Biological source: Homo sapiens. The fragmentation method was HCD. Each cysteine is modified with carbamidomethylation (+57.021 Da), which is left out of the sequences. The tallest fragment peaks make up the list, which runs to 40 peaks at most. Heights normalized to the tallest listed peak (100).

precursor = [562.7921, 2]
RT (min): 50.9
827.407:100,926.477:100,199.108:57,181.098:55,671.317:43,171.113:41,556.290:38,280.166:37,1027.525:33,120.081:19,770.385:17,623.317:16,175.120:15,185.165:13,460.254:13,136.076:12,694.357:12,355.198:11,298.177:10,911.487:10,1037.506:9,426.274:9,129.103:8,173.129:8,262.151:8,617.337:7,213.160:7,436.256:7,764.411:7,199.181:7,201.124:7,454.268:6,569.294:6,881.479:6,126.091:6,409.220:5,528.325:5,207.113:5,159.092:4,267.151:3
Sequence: PTVGVDFFSR
ID confidence: 99%
PTMs: none
Monoisotopic mass: 1123.5662 Da
Mass error: +3.1 ppm
Matched intensity: 81%
Backbone bonds with an ion: 9 of 9
Order taken from the database: none
Explained peaks: {"120.081": "imm(F)", "171.113": "a2+", "173.129": "internal-TV-CO", "175.120": "y1+", "181.098": "b2-H2O+", "199.108": "b2+", "201.124": "internal-TV", "262.151": "y2+", "280.166": "b3-H2O+", "298.177": "b3+", "355.198": "b4+", "409.220": "y3+", "426.274": "a5+", "436.256": "b5-H2O+", "454.268": "b5+", "556.290": "y4+", "569.294": "b6+", "671.317": "y5+", "770.385": "y6+", "827.407": "y7+", "926.477": "y8+", "1027.525": "y9+"}